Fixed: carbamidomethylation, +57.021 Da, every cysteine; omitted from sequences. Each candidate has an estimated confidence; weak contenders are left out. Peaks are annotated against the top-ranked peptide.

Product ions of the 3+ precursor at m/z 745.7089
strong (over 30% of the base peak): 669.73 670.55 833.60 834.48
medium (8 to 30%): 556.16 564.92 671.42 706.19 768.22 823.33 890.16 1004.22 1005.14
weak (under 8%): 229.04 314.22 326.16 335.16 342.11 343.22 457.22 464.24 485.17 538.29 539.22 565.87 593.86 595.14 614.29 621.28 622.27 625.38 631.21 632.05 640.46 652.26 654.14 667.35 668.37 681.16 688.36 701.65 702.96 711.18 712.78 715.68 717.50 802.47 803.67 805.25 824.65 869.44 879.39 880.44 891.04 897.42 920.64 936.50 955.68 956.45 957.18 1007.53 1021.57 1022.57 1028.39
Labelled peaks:
229.04 → b2+
326.16 → b3+
457.22 → b4+
556.16 → y13+++
564.92 → y8++
614.29 → y4+
667.35 → b6+
669.73 → y16+++
833.60 → y13++
890.16 → y14++
955.68 → y15++
1004.22 → y16++
Rank 1: [Acetyl]-SVPMIPIDPDKRDDLYYR (99%)
Chemical formula: C100H155N25O31S
Monoisotopic mass: 2234.1042 Da
Precursor mass error: +0.3 ppm
Backbone bonds with an ion: 7 of 17
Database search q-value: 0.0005
Taxon: Trypanosoma cruzi
Precursor neutral mass: 2234.105 Da
Order taken from the database: S1-V2, I7-D10, K11-D14, L15-R18

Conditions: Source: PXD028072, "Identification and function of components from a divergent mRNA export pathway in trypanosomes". Organism: Trypanosoma cruzi Dm28c. Sample details: strain: Dm28c; genotype: wild type. Digest: trypsin. Acquired on LTQ Orbitrap XL ETD. Fragment tolerance: 0.5 m/z.